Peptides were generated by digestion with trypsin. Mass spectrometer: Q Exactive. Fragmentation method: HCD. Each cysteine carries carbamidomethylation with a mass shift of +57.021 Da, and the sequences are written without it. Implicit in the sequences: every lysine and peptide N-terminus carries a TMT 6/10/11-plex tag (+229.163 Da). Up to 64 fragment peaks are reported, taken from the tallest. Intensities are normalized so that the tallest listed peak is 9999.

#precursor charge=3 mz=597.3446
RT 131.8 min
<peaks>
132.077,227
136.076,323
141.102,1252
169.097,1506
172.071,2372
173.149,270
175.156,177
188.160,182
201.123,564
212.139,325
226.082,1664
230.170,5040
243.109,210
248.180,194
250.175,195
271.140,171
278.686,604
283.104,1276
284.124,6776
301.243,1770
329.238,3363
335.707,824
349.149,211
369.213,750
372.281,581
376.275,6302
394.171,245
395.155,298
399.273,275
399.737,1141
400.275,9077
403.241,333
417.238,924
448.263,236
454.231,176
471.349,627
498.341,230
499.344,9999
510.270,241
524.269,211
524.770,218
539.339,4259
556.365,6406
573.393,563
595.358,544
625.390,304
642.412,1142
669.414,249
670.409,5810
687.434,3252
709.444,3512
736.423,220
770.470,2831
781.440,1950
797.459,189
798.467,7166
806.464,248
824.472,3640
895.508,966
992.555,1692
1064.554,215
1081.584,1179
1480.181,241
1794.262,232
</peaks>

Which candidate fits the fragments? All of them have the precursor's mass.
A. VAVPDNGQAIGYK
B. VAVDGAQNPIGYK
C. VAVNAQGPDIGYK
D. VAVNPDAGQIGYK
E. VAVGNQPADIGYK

Candidate E: VAVGNQPADIGYK.

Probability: 99%
Explained peaks: b3 499.344; b2 400.275; b6 798.467; int(PAD) 284.124; b4 556.365; y1 376.275; b5 670.409; whole tag 230.170; y2 539.339; y5 824.472; y4 709.444; b1 329.238; a6 770.470; int(GN) 172.071; b6-NH3 781.440; a1 301.243; y7 992.555; int(PA) 169.097; int(PA-CO) 141.102; b9 1081.584; a5 642.412; precursor++ 895.508; a3 471.349; a2 372.281; imm Y 136.076; y5-H2O 806.464; b9-NH3 1064.554; int(NQ) 243.109; int(PADIG) 454.231; int(VGN) 271.140